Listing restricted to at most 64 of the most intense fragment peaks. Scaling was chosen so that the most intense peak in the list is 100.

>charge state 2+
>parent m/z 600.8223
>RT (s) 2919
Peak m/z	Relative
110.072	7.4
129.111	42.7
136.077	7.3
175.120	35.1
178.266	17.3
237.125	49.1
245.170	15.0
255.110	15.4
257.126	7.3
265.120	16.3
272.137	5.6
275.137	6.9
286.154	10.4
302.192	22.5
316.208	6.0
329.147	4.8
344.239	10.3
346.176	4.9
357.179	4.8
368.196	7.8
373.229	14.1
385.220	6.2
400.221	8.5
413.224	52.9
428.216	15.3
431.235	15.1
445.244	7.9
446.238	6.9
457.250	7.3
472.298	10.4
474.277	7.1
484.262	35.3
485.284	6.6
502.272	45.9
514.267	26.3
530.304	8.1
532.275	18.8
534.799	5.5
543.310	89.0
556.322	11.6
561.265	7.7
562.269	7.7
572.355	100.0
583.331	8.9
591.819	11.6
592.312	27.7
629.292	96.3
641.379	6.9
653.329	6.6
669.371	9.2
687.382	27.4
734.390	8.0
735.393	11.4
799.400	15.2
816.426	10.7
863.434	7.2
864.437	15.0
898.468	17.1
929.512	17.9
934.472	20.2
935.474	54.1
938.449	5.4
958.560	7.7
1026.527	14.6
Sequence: DRLEN[+0.9840]GIVQR (prob. 0.99)
Modified residues: deamidation on N5 | Molecular formula: C49H85N17O18 | Precursor error: +3.5 ppm | Share of listed intensity explained: 45% | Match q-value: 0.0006 | Protein: Cysteine desulfurase (RHE_PD00222, Q79BF2) | Precursor neutral mass: 1199.630 Da | Order not fixed by the main ion series: G6-I7
Ions assigned:
- y5, 572.355
- b5, 629.292
- y9 2+, 543.310
- y1, 175.120
- prec-NH3 2+, 592.312
- y6, 687.382
- b4, 514.267
- y8, 929.512
- b8, 898.468
- b2-NH3, 255.110
- b7, 799.400
- b9, 1026.527
- prec-H2O 2+, 591.819
- y7, 816.426
- y2-NH3, 286.154
- b3-NH3, 368.196
- b3, 385.220
- b2, 272.137
- y9-NH3 2+, 534.799

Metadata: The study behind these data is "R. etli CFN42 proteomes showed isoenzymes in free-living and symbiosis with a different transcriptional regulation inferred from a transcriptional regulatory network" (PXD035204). The sample was prepared from Rhizobium etli CFN 42. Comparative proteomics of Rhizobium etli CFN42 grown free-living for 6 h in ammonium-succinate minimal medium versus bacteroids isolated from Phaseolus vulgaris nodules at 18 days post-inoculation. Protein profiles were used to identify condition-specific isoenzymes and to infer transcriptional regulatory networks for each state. Recorded for this sample: strain: CFN42; material: bacteroids from root nodules; setting: symbiosis with Phaseolus vulgaris; time: 18 days post-inoculation. Enzymatic digestion was performed using trypsin. Acquisition: HCD on LTQ.